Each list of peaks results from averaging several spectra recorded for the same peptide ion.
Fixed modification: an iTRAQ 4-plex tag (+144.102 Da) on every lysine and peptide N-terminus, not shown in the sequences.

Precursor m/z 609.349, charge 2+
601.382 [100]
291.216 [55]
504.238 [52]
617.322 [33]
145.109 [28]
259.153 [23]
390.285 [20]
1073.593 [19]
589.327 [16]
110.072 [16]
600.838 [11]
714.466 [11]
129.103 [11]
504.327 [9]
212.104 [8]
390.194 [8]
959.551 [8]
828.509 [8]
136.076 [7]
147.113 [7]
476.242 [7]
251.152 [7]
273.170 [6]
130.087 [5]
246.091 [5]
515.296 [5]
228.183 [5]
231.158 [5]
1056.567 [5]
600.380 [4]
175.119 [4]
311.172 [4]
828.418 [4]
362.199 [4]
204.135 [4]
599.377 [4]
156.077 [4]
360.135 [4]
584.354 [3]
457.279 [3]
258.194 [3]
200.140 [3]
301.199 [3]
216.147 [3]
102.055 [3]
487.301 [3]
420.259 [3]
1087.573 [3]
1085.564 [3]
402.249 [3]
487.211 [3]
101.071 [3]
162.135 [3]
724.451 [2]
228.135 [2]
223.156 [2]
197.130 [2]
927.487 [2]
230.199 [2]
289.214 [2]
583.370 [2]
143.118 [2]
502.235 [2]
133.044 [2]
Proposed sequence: NMNLPNVK
Conf.: 99%
Could also be: none found
Modified residues: only the fixed ones; Residues whose order the peaks leave open: none
Ion assignments:
- 145.11: cleaved tag
- 200.14: int NL-CO
- 212.10: int PN
- 228.14: int NL
- 231.16: a1+
- 246.09: int MN
- 259.15: b1+
- 291.22: y1+
- 311.17: int PNV
- 362.20: a2+
- 390.19: b2+
- 390.29: y2+
- 476.24: a3+
- 487.21: b3-NH3+
- 487.30: y3-NH3+
- 504.24: b3+
- 504.33: y3+
- 583.37: y4-H2O+
- 584.35: y4-NH3+
- 589.33: a4+
- 600.84: precursor-NH3++
- 601.38: y4+
- 617.32: b4+
- 714.47: y5+
- 828.42: b6+
- 828.51: y6+
- 927.49: b7+
- 959.55: y7+

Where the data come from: Derived from Plasmodium falciparum. How were the ions fragmented? By HCD.